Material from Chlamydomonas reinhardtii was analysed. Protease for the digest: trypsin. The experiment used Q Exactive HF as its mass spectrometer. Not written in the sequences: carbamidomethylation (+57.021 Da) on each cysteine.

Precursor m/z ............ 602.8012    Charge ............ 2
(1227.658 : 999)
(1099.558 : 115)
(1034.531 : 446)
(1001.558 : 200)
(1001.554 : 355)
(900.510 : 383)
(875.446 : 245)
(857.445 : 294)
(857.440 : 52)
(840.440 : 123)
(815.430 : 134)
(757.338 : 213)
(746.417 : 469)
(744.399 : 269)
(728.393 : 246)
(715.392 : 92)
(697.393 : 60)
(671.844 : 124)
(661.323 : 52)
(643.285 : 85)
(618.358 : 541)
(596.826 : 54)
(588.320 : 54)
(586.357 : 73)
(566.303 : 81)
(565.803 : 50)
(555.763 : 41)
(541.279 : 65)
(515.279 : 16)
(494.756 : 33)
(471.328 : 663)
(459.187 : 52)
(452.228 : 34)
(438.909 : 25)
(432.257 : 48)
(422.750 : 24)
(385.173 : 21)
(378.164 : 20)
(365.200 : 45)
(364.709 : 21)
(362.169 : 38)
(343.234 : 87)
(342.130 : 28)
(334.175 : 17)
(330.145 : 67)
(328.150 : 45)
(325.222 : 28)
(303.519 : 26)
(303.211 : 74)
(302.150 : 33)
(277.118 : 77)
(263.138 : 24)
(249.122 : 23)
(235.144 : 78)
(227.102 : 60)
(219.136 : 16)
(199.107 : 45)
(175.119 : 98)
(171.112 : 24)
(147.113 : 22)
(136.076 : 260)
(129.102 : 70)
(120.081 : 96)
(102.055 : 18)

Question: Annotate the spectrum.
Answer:
y(1): 175.119
y(2): 303.211
y(3): 432.257
y(5): 618.358
y(6): 746.417
b(3): 330.145
b(4): 459.187
y(6)-H2O 2+: 364.709
y(6)-NH3 2+: 365.200
y(7)-H2O: 857.445
a(3): 302.150
E immonium: 102.055
F immonium: 120.081

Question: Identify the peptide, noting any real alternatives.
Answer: {"(pyro)-QAFEQSVEKR": 0.99}